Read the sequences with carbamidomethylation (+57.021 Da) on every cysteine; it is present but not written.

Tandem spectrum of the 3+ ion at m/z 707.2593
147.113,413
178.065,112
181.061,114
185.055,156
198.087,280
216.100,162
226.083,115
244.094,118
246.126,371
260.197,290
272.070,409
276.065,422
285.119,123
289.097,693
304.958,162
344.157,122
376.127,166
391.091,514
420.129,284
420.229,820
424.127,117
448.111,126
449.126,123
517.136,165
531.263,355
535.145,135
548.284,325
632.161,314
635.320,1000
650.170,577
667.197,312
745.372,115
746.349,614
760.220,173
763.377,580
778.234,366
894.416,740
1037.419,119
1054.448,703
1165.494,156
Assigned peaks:
147.113 y1
260.197 y2
420.229 y3
548.284 y4
635.320 y5
763.377 y6
894.416 y7
1054.448 y8
276.065 b2
391.091 b3
448.111 b4
535.145 b5
650.170 b6
778.234 b7
531.263 y4-17
745.372 y6-18
746.349 y6-17
1037.419 y8-17
517.136 b5-18
632.161 b6-18
760.220 b7-18
198.087 internal-QS-18
216.100 internal-QS
244.094 internal-DQ
289.097 internal-QC
344.157 internal-QSQ
376.127 internal-SQC
449.126 internal-CQC
Suggested sequence: CDDGSDQCQCMQSQCIK - 99%
PTMs: only the fixed ones
Elemental formula: C77H126N26O34S5
Theoretical neutral mass: 2118.7533 Da
Mass error: +1.3 ppm
Matched intensity: 81%
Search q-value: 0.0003
From protein: Alpha-macroglobulin receptor-binding domain-containing protein (DPMN_187016, A0A9D4DN83)
Neutral mass: 2118.756 Da
Residues the ladder does not order: C1-D2, C8-Q9

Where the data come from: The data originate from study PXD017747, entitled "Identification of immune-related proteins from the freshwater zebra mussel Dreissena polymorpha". The analysed material came from Dreissena polymorpha. Digest: trypsin. Data were collected on Q Exactive HF.